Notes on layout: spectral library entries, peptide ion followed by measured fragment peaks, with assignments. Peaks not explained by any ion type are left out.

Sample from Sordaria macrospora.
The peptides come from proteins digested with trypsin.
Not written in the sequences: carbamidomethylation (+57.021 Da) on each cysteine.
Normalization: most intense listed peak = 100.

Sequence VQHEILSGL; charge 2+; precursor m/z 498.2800
864.461 <2%> = b8
846.440 <4%> = b8-H2O
789.422 <5%> = b7-H2O
720.403 <12%> = b6
607.318 <37%> = b5
589.310 <4%> = b5-H2O
579.327 <9%> = a5
508.250 <4%> = internal-QHEI
494.236 <42%> = b4
493.276 <6%> = internal-HEIL
466.240 <5%> = a4
395.167 <5%> = internal-QHE
380.193 <11%> = internal-HEI
365.194 <14%> = b3
362.184 <5%> = internal-HEI-H2O
347.182 <2%> = b3-H2O
276.155 <17%> = y3
267.108 <16%> = internal-HE
266.123 <3%> = internal-QH
258.144 <4%> = y3-H2O
249.097 <2%> = internal-HE-H2O
228.134 <4%> = b2
201.123 <4%> = internal-LS
200.138 <2%> = a2
189.123 <66%> = y2
173.128 <2%> = internal-LS-CO
171.113 <6%> = y2-H2O
145.061 <19%> = internal-SG
132.102 <74%> = y1
117.066 <4%> = internal-SG-CO
110.072 <10%> = imm(H)
86.097 <100%> = imm(L/I)
ID confidence: 99%